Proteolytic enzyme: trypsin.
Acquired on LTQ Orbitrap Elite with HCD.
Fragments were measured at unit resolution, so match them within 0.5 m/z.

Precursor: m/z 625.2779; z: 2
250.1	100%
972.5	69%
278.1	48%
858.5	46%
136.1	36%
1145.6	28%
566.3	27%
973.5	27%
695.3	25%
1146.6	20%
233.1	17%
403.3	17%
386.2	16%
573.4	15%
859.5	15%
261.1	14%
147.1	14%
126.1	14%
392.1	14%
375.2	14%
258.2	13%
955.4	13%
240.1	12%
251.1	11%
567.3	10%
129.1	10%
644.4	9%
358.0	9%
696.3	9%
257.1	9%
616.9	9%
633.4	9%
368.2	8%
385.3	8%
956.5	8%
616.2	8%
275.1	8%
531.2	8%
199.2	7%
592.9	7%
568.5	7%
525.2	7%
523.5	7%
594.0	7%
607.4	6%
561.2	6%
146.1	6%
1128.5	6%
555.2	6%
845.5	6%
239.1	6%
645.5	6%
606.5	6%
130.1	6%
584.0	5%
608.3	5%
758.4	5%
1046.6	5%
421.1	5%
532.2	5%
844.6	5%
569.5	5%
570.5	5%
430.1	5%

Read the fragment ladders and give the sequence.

The precursor has m/z 625.2779 and charge 2+, which gives a neutral mass of 1248.541 Da.

Stepping through the y ions from the C-terminus, beginning from water plus a proton (19.018):
y1 147.1: +128.1 = K/Q
y2 275.1: +128.0 = K/Q
y3 403.3: +128.2 = K/Q
y4 566.3: +163.0 = Y
y5 695.3: +129.0 = E
y6 858.5: +163.2 = Y
y7 972.5: +114.0 = N
Last y ion to MH+: 277.0 = a gap consistent with N + Y

With a proton (1.007) as the starting point, the b ladder from the N-terminus reads:
b2 278.1: +277.1 = a gap consistent with N + Y
b3 392.1: +114.0 = N
b4 555.2: +163.1 = Y

Together the steps give (277.1 Da)NYEY(K/Q)(K/Q)(K/Q), with each open stretch written as its mass.

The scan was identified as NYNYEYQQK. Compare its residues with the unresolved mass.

277.1 = NY (calculated 277.106)
Its calculated mass is 1248.541 Da, and the precursor gives 1248.541.

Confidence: high, 99%
Assigned peaks:
250.1  a2
972.5  y7
278.1  b2
858.5  y6
136.1  immonium Y
566.3  y4
973.5  y7 isotope
695.3  y5
403.3  y3
386.2  y3-17
859.5  y6 isotope
261.1  b2-17
147.1  y1
392.1  b3
375.2  b3-17
258.2  y2-17
955.4  y7-17
567.3  y4 isotope
129.1  y1-18
696.3  y5 isotope
257.1  y2-18
385.3  y3-18
956.5  y7-17 isotope
275.1  y2
555.2  b4